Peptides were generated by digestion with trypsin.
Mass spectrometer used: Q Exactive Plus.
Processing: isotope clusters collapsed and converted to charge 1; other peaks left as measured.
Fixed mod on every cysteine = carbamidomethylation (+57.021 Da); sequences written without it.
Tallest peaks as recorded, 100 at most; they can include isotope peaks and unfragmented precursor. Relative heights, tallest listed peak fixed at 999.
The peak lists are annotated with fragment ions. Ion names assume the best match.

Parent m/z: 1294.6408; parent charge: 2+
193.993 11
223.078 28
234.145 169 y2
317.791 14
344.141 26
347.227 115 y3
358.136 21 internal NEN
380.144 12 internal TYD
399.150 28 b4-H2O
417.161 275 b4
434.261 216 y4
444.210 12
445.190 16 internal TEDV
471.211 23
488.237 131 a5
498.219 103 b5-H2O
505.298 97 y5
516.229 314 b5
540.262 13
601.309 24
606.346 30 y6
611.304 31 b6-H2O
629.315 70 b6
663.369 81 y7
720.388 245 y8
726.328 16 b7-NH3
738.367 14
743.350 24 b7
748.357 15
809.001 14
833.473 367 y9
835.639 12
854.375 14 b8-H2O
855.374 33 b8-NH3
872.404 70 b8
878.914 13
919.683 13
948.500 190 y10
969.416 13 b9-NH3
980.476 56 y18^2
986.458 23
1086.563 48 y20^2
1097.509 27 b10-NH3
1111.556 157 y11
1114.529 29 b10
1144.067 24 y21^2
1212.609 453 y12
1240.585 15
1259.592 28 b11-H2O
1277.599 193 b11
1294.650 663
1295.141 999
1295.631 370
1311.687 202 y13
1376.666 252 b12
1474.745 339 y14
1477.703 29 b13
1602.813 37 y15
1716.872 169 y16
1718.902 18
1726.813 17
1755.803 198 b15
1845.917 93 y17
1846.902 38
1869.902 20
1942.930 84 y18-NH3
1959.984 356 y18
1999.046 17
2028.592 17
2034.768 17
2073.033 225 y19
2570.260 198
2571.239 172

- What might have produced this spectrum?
  ATEDVINENKYVTYDLGGTASLSK, probability 0.99

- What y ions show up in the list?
  y2, y3, y4, y5, y6, y7, y8, y9, y10, y11, y12, y13, y14, y15, y16, y17, y18, y19, y20 and y21.